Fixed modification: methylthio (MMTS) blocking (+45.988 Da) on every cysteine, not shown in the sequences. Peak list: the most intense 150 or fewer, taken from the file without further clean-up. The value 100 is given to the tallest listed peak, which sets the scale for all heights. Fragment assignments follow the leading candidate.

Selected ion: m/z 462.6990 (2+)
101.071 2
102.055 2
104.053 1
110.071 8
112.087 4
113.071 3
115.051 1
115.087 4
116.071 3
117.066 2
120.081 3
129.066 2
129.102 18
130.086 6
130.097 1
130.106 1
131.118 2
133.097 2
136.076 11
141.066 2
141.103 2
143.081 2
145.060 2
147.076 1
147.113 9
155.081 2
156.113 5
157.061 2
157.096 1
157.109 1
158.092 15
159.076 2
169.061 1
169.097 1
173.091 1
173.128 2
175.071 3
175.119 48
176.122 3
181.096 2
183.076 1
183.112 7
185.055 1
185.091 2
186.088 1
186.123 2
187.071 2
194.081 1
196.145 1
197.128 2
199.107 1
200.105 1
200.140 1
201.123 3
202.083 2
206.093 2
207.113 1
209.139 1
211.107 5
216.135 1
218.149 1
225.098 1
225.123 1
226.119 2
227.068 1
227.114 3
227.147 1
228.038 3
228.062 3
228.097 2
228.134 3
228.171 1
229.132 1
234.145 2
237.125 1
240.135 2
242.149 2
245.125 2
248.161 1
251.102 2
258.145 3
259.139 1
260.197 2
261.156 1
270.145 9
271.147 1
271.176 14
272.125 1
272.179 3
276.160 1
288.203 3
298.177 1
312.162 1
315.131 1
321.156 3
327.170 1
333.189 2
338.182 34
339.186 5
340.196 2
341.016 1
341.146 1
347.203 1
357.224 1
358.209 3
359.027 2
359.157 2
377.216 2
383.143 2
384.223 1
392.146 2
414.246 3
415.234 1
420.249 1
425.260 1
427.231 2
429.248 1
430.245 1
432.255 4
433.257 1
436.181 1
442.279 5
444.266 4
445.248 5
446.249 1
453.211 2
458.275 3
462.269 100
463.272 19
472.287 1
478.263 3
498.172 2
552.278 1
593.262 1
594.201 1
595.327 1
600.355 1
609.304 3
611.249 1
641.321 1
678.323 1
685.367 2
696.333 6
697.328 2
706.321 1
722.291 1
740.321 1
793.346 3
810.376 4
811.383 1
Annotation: y1-H2O = 129.102, a2 = 158.092, y1 = 147.113, y1-NH3 = 130.086, y4 = 498.172, y3 = 383.143, b4 = 427.231, y2 = 234.145, imm Q = 101.071, y6-NH3 = 722.291, b2 = 186.088, b2-NH3 = 169.061, y5 = 611.249, y1-H2O isotope = 130.106, y2-H2O = 216.135
Potential peptides:
- NAQLDCSK, 0.90
Modifications: only the fixed ones
Precursor error: -0.7 ppm
Share of listed intensity explained: 12%
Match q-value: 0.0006
Residues whose order the peaks leave open: N1-A2

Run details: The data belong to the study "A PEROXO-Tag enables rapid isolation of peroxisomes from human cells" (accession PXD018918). Organism(s): Homo sapiens. Recorded for this sample: strain: HEK293T; material: whole-cell lysate; extract: none (whole-cell digest); pool: Control-PEROXO and HA-PEROXO cells combined, high pH fractionated. The peptides come from proteins digested with trypsin. Instrument used: Q Exactive HF-X.